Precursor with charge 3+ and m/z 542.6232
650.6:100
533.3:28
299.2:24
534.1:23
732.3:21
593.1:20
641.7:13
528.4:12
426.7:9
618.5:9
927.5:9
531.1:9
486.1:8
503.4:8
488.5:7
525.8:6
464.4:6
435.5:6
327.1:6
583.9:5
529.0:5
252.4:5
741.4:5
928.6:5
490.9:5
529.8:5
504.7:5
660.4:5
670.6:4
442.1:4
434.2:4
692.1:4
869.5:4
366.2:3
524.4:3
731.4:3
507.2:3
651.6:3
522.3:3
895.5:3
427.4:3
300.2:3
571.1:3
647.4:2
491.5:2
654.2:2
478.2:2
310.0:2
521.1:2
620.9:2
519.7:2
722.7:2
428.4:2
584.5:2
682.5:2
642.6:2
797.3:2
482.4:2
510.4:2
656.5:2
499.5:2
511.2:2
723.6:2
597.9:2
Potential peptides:
1) YYDEKPVIDSLKR (prob. 99%)
Mods: none; Molecular formula: C74H116N18O23; Calculated mass: 1624.8461 Da; Mass error: +1.0 ppm; Share of listed intensity explained: 54%; Bond coverage: 8 of 12; Observed mass: 1624.848 Da; Order not fixed by the main ion series: P6-V7, S10-R13
Interpreted peaks: 503.4 y4 | 618.5 y5 | 731.4 y6 | 366.2 y6++ | 927.5 y8 | 464.4 y8++ | 528.4 y9++ | 593.1 y10++ | 650.6 y11++ | 732.3 y12++ | 327.1 b2 | 442.1 b3 | 571.1 b4 | 895.5 b7 | 299.2 a2 | 641.7 y11-H2O++ or y11-NH3++ | 928.6 y8 iso1

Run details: Species in the dataset: Bathymodiolus thermophilus and Bathymodiolus azoricus. Experimental condition: material: gill tissue. The digest was prepared with trypsin. Fragment masses are of low resolution, good to about 0.5 m/z.